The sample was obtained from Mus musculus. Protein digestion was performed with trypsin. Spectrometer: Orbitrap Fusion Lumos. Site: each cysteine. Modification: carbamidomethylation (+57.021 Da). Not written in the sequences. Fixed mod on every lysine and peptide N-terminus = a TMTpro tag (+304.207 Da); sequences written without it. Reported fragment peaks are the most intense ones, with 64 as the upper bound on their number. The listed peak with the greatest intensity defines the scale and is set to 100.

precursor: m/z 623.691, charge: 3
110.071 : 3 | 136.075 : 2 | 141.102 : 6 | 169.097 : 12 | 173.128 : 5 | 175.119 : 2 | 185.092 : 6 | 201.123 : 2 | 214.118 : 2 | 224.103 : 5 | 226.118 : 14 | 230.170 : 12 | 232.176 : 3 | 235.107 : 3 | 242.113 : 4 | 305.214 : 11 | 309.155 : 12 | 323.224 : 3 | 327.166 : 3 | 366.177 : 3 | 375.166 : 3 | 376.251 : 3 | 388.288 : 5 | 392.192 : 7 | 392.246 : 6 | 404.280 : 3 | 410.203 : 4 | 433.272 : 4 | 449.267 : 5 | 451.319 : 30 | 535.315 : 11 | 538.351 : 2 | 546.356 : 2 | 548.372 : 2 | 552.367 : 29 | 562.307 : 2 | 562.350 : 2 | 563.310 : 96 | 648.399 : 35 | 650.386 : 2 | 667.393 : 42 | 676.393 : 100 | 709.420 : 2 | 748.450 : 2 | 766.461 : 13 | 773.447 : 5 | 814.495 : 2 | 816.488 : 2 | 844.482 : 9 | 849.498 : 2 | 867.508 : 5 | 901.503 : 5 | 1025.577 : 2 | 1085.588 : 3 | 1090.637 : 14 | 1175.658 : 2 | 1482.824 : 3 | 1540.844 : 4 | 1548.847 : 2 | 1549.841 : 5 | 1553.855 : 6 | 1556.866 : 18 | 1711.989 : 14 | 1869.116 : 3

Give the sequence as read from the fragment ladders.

At charge 3+, a precursor m/z of 623.691 gives a neutral mass of 1868.051 Da.

y ladder (C-terminus first), start = water + proton (19.018):
y1 451.319: +432.301 = K(+304.21)
y2 552.367: +101.048 = T
y3 667.393: +115.026 = D
y4 766.461: +99.068 = V
y5 867.508: +101.047 = T
y7 1025.577: +158.069 = possibly A + S, or G + T (order not shown)
From the final y ion to the full peptide (MH+): 843.48 = a gap, not read here

b ladder, read from the N-terminal end, beginning with a proton (1.007):
b1 392.246: +391.239 = S with the terminal +304.21
b2 449.267: +57.021 = G
b3 563.310: +114.043 = N
b4 676.393: +113.083 = L/I
b5 773.447: +97.054 = P
b6 844.482: +71.035 = A
b7 901.503: +57.021 = G

Given the precursor mass, the b ion at 901.503 and the y ion at 867.508 break bonds that are 101.05 apart: T

The peptide in the match is SGNIPAGTTVDTK, at 1868.050 Da by calculation. Note that the steps do not separate L from I.

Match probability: 0.99
Assigned peaks: b4 (676.393); b3 (563.310); y3 (667.393); a4 (648.399); y1 (451.319); y2 (552.367); int PAG (226.118); y4 (766.461); int PA (169.097); a3 (535.315); intact tag (305.214); b6 (844.482); int PA-CO (141.102); b1 (392.246); int TV-CO (173.128); y5 (867.508); b2 (449.267); b7 (901.503); b5 (773.447); int PAGT (327.166); b9-H2O (1085.588); a6 (816.488); y4-H2O (748.450); y9-H2O (1175.658); y7 (1025.577); int TV (201.123); y5-H2O (849.498)